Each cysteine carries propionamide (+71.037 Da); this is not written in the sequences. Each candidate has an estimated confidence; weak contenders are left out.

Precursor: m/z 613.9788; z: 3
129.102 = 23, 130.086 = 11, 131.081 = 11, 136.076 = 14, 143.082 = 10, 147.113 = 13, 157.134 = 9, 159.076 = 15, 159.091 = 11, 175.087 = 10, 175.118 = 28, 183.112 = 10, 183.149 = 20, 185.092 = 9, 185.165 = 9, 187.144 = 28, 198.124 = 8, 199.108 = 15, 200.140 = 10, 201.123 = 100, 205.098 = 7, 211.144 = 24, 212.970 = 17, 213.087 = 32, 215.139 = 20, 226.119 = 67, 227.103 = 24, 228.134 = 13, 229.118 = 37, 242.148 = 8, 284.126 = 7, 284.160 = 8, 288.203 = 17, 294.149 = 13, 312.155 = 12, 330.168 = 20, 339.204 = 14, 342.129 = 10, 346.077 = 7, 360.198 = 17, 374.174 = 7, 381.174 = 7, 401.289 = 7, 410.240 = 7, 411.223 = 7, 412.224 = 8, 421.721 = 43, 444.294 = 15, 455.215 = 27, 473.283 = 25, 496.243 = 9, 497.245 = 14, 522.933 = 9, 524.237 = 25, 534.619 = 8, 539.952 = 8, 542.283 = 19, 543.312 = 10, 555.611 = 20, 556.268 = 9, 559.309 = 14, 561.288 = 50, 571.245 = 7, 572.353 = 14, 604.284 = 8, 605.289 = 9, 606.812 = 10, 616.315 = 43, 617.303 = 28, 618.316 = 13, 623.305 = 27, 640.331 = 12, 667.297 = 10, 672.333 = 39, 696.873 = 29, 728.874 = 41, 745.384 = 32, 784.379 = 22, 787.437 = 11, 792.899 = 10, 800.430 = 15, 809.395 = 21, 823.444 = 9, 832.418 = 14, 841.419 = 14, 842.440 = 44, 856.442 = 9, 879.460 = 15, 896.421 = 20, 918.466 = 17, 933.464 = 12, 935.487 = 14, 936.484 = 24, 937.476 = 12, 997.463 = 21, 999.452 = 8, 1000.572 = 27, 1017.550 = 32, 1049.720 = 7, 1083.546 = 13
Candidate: ASPQLMEIM(ox)NHVLGQR 0.95
Modifications: oxidation on M9 | Molecular formula: C77H130N24O24S2 | Error: +0.8 ppm | Intensity explained: 23% | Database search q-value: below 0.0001 | Organism: Bos taurus
Interpreted peaks: [(175.12, "y1"), (360.20, "y3"), (473.28, "y4"), (572.35, "y5"), (823.44, "y7"), (412.22, "y7^2"), (542.28, "y9^2"), (606.81, "y10^2"), (672.33, "y11^2"), (728.87, "y12^2"), (792.90, "y13^2"), (841.42, "y14^2"), (561.29, "y14^3"), (159.08, "b2"), (640.33, "y11-64^2"), (696.87, "y12-64^2"), (784.38, "y13-17^2"), (832.42, "y14-18^2"), (999.45, "b9-18"), (131.08, "a2"), (228.13, "a3")]
Looks chimeric with: DLTSWVTEM(ox)K (2+, m/z 613.29): y1 147.11, b2 229.12, y2 294.15, b3 330.17, y4 524.24, y5 623.31, y7 896.42, y8 997.46

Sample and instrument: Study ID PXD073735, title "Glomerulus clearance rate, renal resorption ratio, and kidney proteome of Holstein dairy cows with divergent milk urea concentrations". Sample source (organism): Bos taurus. Sample conditions: strain: German Holstein; material: kidney cortex and medulla; medium: total mixed ration, 15% crude protein. Protein cleavage by trypsin. Source instrument: Q Exactive HF.